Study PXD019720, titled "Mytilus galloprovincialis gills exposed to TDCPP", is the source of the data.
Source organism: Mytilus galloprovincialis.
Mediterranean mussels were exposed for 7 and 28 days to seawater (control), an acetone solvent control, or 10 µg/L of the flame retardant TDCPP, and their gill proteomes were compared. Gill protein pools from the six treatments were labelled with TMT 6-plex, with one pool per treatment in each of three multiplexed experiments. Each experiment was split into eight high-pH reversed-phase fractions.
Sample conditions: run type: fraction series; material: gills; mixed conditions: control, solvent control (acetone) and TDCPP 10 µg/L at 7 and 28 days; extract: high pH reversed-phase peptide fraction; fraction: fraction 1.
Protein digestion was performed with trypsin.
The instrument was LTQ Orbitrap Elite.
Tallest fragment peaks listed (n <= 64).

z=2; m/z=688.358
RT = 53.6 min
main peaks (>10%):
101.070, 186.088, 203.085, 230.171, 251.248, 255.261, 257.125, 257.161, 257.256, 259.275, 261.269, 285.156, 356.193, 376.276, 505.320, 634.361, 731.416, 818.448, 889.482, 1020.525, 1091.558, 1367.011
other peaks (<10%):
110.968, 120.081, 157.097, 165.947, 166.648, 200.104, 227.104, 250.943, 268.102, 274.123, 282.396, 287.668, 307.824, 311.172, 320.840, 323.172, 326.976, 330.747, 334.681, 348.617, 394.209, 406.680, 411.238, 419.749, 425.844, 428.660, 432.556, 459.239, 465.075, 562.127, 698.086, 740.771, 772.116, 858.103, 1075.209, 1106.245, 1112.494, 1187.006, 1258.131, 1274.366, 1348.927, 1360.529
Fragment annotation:
| m/z | ion |
|---|---|
| 376.276 | y1 |
| 505.320 | y2 |
| 634.361 | y3 |
| 731.416 | y4 |
| 818.448 | y5 |
| 889.482 | y6 |
| 1020.525 | y7 |
| 1091.558 | y8 |
| 157.097 | b2 |
| 285.156 | b3 |
| 356.193 | b4 |
| 257.161 | a3 |
| 257.125 | int GQA |
| 274.123 | int AMA |
| 101.070 | imm(Q) |
| 230.171 | intact tag |
Possible identities:
  VGQAMASPEEK(tmt) - very strong, 99%
Chemical formula: C55[13C]4H99N14[15N]O20S
Matched intensity: 46%
Backbone bonds with an ion: 9 of 10
Measured neutral mass: 1374.701 Da